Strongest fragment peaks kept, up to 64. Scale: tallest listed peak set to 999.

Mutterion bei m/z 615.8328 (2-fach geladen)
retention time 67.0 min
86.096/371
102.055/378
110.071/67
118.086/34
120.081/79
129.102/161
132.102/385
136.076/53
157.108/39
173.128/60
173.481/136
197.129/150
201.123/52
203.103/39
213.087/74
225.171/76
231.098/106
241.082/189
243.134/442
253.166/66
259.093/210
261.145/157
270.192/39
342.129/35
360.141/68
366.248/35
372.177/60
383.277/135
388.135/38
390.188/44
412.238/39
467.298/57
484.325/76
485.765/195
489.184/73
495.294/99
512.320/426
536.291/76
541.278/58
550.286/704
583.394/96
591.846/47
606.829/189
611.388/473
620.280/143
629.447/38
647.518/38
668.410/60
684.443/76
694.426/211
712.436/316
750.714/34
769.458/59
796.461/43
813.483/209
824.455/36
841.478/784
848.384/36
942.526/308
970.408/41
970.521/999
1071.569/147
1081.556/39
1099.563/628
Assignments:
y_1+ +L: 132.102
y_2+ +E: 261.145
y_3+ +E: 390.188
y_5+ +TE: 620.280
y_7+ +EV: 848.384
b_2+ +RL: 270.192
b_3+ +I: 383.277
b_4+ +E: 512.320
b_5+ +V: 611.388
b_6+ +T: 712.436
b_7+ +E: 841.478
b_8+ +E: 970.521
b_8++: 485.765
b_9+ +E: 1099.563
b_9++: 550.286
y_2-H2O+: 243.134
y_3-H2O+: 372.177
b_2-NH3+: 253.166
b_3-NH3+: 366.248
b_4-NH3+: 495.294
b_6-H2O+: 694.426
b_7-NH3+: 824.455
b_7-H2O++: 412.238
b_9-H2O+: 1081.556
b_9-H2O++: 541.278
a_4+: 484.325
a_5+: 583.394
a_6+: 684.443
a_7+: 813.483
a_8+: 942.526
a_9+: 1071.569
prec-H2O++: 606.829
int. VT-CO: 173.128
int. VT: 201.123
int. TE-CO: 203.103
int. TE-H2O: 213.087
int. TE: 231.098
int. EE-H2O: 241.082
int. EE: 259.093
int. TEE-H2O: 342.129
int. TEE: 360.141
int. EEE: 388.135
int. TEEE: 489.184
immonium L/I: 86.096
immonium E: 102.055
Proposed peptide: RLIEVTEEEL
Estimated probability: 0.99
Mods: none | Formula: C53H91N13O20 | Mass error: +0.6 ppm | Cleavages seen: 8 of 9 | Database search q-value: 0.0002 | Species: Homo sapiens | Measured neutral mass: 1229.651 Da | Residues the ladder does not order: R1-L2

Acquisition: Biological source: Homo sapiens. No enzymatic digestion preceded the measurement of these peptides. Fragmentation: HCD; instrument: Orbitrap Fusion.